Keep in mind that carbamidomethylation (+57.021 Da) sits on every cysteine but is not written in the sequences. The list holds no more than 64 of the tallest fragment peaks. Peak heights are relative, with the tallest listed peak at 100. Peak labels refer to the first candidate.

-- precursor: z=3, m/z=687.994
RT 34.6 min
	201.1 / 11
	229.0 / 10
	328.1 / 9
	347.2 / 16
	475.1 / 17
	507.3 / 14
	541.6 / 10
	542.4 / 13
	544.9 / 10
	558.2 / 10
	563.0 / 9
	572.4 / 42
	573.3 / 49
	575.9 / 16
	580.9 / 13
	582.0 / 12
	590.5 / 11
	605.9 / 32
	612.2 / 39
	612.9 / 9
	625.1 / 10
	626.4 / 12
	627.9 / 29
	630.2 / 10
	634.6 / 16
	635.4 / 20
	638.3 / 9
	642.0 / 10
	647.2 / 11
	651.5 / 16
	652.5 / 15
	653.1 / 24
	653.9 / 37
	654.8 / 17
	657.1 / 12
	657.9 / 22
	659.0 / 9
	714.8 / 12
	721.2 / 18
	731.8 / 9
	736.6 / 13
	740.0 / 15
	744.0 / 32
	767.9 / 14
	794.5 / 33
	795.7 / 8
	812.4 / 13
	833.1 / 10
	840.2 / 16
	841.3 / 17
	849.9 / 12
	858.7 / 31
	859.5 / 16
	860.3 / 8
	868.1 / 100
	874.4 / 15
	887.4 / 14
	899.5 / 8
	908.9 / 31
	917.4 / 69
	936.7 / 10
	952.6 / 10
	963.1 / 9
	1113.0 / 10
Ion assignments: 347.2 = y3, 721.2 = y7, 572.4 = y10^2, 744.0 = y13^2, 794.5 = y14^2, 917.4 = y16^2, 612.2 = y16^3, 229.0 = b2, 328.1 = b3, 475.1 = b4, 714.8 = b12^2, 858.7 = b15^2, 558.2 = b5-H2O, 201.1 = a2, 868.1 = y15^2 or y8
Peptide matches:
1. DIVM(+15.99)TQSQKFM(+15.99)STSVGDR - secure, 99%
PTMs: oxidation on M4 and oxidation on M11 | Formula: C84H140N24O32S2 | Matched intensity: 38% | Bond coverage: 8 of 17 | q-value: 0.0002 | Precursor neutral mass: 2060.960 Da | Order not fixed by the main ion series: D1-I2, Q6-Q8, K9-M11, T13-V15, G16-R18

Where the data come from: Species sampled: Mus musculus. Sample details: material: heart ventricle lysate. Digestion was done with trypsin. These are CID spectra acquired on LTQ Orbitrap Discovery. Fragment masses are of low resolution, good to about 0.5 m/z.